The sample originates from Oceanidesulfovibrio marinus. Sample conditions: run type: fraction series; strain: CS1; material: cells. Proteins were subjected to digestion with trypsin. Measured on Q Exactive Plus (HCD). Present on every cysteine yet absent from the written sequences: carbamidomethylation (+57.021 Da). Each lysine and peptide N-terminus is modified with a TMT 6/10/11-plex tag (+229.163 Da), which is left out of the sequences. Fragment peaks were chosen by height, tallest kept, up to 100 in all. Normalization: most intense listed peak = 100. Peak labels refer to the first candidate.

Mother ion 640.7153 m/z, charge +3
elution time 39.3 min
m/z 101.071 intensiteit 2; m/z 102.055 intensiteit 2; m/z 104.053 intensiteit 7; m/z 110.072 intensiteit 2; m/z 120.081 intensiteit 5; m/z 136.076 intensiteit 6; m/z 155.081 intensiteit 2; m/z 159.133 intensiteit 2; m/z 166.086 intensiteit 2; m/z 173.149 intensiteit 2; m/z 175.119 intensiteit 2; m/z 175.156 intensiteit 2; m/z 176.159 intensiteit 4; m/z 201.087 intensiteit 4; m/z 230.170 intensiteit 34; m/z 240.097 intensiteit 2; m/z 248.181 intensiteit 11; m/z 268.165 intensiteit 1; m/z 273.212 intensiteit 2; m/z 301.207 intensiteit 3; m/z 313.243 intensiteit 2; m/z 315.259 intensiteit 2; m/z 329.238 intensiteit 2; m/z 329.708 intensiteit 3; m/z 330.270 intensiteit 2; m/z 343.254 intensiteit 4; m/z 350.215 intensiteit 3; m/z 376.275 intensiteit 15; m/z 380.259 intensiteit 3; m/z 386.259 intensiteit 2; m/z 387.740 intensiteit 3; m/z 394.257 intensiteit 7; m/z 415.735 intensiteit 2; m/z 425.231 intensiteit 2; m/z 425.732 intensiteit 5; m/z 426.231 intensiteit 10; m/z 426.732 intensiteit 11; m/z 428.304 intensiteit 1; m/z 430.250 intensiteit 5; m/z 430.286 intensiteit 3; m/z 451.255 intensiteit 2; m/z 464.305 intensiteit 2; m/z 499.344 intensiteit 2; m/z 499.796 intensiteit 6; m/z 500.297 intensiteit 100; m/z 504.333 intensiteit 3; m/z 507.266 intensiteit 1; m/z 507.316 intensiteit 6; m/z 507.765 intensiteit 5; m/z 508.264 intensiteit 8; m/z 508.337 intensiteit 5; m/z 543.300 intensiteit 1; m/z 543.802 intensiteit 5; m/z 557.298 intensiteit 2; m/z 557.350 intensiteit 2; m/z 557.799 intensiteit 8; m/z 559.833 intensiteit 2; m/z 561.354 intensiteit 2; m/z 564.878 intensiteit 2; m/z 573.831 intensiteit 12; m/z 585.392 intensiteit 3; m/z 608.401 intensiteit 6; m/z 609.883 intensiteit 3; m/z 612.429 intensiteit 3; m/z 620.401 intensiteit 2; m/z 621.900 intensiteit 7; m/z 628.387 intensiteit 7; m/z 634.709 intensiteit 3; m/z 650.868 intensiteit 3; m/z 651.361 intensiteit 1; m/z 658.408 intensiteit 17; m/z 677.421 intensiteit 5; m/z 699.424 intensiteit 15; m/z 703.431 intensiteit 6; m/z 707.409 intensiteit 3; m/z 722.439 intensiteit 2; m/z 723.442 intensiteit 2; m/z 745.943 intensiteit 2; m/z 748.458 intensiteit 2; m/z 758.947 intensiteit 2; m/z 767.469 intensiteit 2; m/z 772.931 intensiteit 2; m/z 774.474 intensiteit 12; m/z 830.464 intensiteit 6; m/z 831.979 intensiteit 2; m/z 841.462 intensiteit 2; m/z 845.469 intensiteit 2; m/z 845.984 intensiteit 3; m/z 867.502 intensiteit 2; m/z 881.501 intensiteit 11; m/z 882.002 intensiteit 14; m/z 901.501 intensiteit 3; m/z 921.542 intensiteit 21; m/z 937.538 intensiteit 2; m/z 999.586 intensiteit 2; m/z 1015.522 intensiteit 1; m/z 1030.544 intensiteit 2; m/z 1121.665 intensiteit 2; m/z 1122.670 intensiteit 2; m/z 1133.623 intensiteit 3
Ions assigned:
376.275: y1
507.316: y2
620.401: y3
677.421: y4
774.474: y5
387.740: y5(2+)
921.542: y6
1133.623: y8
745.943: y9(2+)
301.207: b1
430.250: b2
394.257: b3(2+)
999.586: b5
500.297: b5(2+)
573.831: b6(2+)
650.868: b8(2+)
707.409: b9(2+)
772.931: b10(2+)
273.212: a1
634.709: precursor-H2O(3+)
155.081: PG internal
268.165: PGL internal
102.055: immonium E
104.053: immonium M
120.081: immonium F
230.170: intact tag
Top hit: AEKPDFPGLMK (secure, 99%)
Elemental formula: C80[13C]12H149N16[15N]3O22S | Share of listed intensity explained: 48% | Bonds covered: 9 of 10 | Precursor neutral mass: 1919.124 Da | Residues whose order the peaks leave open: P4-D5
Apparently also in the isolation window: VVAEAMAEQYNLKPGQK [z=4] - b2 428.304, b3 499.344, y2 504.333, y3 561.354, b4 628.387, y4 658.408, b5 699.424, b6 830.464, b7 901.501, b8 1030.544